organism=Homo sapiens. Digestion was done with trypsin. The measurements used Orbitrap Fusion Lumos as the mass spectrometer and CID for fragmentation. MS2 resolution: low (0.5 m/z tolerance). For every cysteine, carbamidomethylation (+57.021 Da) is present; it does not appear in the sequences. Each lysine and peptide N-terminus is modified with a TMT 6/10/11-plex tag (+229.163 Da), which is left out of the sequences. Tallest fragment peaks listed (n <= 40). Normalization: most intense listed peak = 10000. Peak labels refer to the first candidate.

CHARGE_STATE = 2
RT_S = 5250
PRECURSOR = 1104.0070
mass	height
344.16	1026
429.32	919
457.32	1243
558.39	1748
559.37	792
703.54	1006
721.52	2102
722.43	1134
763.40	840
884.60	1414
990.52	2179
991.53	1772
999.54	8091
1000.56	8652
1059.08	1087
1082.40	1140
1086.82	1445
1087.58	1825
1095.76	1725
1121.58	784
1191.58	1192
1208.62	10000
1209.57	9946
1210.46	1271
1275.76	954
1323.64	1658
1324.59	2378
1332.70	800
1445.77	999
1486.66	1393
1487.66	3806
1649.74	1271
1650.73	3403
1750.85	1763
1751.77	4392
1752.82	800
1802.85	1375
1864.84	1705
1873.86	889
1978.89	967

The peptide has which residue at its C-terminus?
Arginine (R).

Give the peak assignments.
{"y6": 763.40, "y9 +GGI": 990.52, "y10 +M": 1121.58, "y11 +S": 1208.62, "y12 +D": 1323.64, "y13 +Y": 1486.66, "y14 +Y": 1649.74, "y15 +T": 1750.85, "b1 +N": 344.16, "b2 +I": 457.32, "b3 +T": 558.39, "b4 +Y": 721.52, "b5 +Y": 884.60, "b6 +D": 999.54, "y11-NH3": 1191.58, "b4-H2O": 703.54, "a2": 429.32, "b3 M+1": 559.37, "b4 M+1": 722.43}

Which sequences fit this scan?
{"NITYYDSMGGINNEACR": "99%"}

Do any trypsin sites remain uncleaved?
None present.

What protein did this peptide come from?
Sentrin-specific protease 1 (SENP1, Q9P0U3), residues 545 to 561.

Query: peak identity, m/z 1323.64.
Peak at m/z 1323.64, assigned y12: the last 12 residues (DSMGGINNEACR), charge 1+.

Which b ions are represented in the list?
b1, b2, b3, b4, b5 and b6.